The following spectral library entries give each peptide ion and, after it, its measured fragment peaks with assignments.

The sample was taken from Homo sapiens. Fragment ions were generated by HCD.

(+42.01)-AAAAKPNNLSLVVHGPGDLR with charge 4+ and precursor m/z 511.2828
101.071 3
110.071 34 immonium H
114.055 24 b1
115.086 16 int. AA-CO
116.070 3
120.065 3
120.081 24
129.102 100
130.086 5
136.075 10
143.081 11 int. AA
143.118 8
147.112 8
155.081 2 int. GP
157.097 3 a2
159.091 7
166.061 3
171.148 3
173.092 3
173.128 10 int. LS-CO
175.119 18 y1
183.112 4 int. LS-H2O
183.149 2
185.092 35 b2
185.128 4
185.164 6 int. LV-CO
195.089 5 int. HG
197.128 4
199.180 3
200.139 20 int. AK
201.123 15 int. LS
212.103 11 int. PN
213.159 3 int. LV
215.139 2
228.134 4 b5++
232.140 5
233.164 2
237.135 5 int. VH
244.127 6
256.129 14 b3
256.202 3
271.176 7 y2-NH3
284.196 4
288.202 94 y2
300.191 9 int. SLV
326.144 11 int. PNN
327.169 2 b4
333.122 4
334.178 3
336.202 3 int. VVH
347.075 25
348.079 48
376.195 22 y7++
400.699 7
411.234 4 int. AKPN
425.730 7 y8++
428.260 11
437.211 3
439.230 5 int. PNNL
444.155 5
464.187 11
475.263 3 y9++
491.225 3
508.250 5
508.323 3
509.243 3
524.283 3
525.274 5
531.806 3 y10++
536.309 3
557.300 14 y5
563.260 3
575.323 12 y11++
593.334 3
596.319 5 y6-H2O
597.307 4
614.325 45 y6
621.331 4
639.355 2
644.362 1
662.326 3
667.351 10
703.350 3
715.376 1
721.390 3
738.410 4
741.424 6
751.382 33 y7
763.372 3 b8-NH3
780.399 6 b8
785.925 4 y15-NH3++
794.434 6 y15++
794.934 11 y15++ iso1
850.452 16 y8
862.436 6
949.515 9 y9
980.542 3
1062.595 3 y10
1149.635 7 y11
1300.649 3
Conf.: 0.99

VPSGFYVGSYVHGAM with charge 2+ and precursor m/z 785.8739
101.071 11
110.072 100 immonium H
120.081 49 immonium F
129.102 14 int. VG-CO
130.065 7
136.076 71 immonium Y
137.104 11
137.117 23
143.118 10
147.114 9
150.058 10 y1
155.128 17
157.097 20 int. VG
157.134 12
159.092 12
169.134 48 a2
171.114 9
171.149 7
173.129 34
175.119 10
183.150 8
185.093 34 int. PS
185.128 25
185.165 15
187.144 20
195.088 28 int. HG
197.129 50 b2
199.181 16
201.123 27
212.103 21
213.160 11
215.139 16
224.103 20 int. PSG-H2O
226.120 7
227.176 10
228.135 10
229.118 9
235.144 7
237.136 8 int. VH
242.114 25 int. PSG
242.151 8
248.114 8
266.125 16 int. HGA
284.161 12 b3
292.129 13 int. SGF
295.144 16
311.172 17
313.189 8 a4
323.140 25
341.183 14 b4
361.188 39
368.160 8 int. GFY
389.182 43 int. PSGF
415.176 93 y4
422.207 8
460.257 24 a5
488.249 19 b5
492.247 15
514.244 15 y5
524.250 17
534.239 8
544.250 17
552.245 35 int. PSGFY
555.310 7
584.847 10
597.781 15
598.290 8
601.274 9
623.320 25 a6
626.292 18
628.343 11
633.307 9 b6-H2O
647.316 18 b12++
651.311 33 b6
661.813 15
672.298 19
672.790 9
673.317 8
675.828 21 b13++
677.310 7 y6
711.351 14 b14++
727.336 8 y14-H2O++
736.337 48 y14++
750.388 12 b7
764.337 12 y7
812.411 8
821.361 58 y8
920.426 36 y9
934.436 8
958.448 9
982.510 7
1037.452 12
1039.484 8 b10-H2O
1040.495 8 b10-H2O iso1
1057.502 18 b10
1083.495 32 y10
1156.572 14 b11
1230.553 9 y11
1287.578 15 y12
1374.612 17 y13
Conf.: 0.99

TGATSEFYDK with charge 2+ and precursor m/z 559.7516
110.072 3
111.479 3
111.485 2
113.071 3
120.081 4 immonium F
127.086 2
129.102 23 y1-H2O
130.086 12 y1-NH3
131.081 27 a2
133.436 1
133.861 2
136.076 10 immonium Y
141.066 2 b2-H2O
143.081 5
145.097 3 int. AT-CO
147.112 18 y1
155.081 2 int. AT-H2O
157.096 2
159.076 100 b2
171.076 4 int. TS-H2O
173.092 9 int. AT
173.626 1
175.118 3
185.092 18
188.824 2
189.086 2 int. TS
199.071 2 int. SE-H2O
201.123 2
204.134 5
206.698 2
212.102 15 b3-H2O
213.992 3
217.081 4 int. SE
226.119 2
230.112 28 b3
240.096 3
244.127 2 y2-H2O
255.019 2
262.139 27 y2
267.147 2
282.113 3
283.143 3
284.008 4
290.964 2
291.166 13
300.117 3
313.022 4
313.150 4 b4-H2O
314.145 2
364.149 9 int. SEF
379.384 2
404.247 10
408.145 2
425.203 25 y3
426.161 5
465.193 4 int. TSEF
496.992 4
500.220 6 y9-H2O++
519.277 8
520.253 5
528.769 5
541.743 4
542.238 3
543.324 2
572.270 33 y4
588.623 3
632.356 10
636.263 3
653.285 11
683.302 5 y5-H2O
701.314 13 y5
788.342 46 y6
817.443 5
846.024 3
889.388 45 y7
942.422 5 y8-H2O
960.432 27 y8
993.970 3
1017.452 18 y9
Conf.: 0.99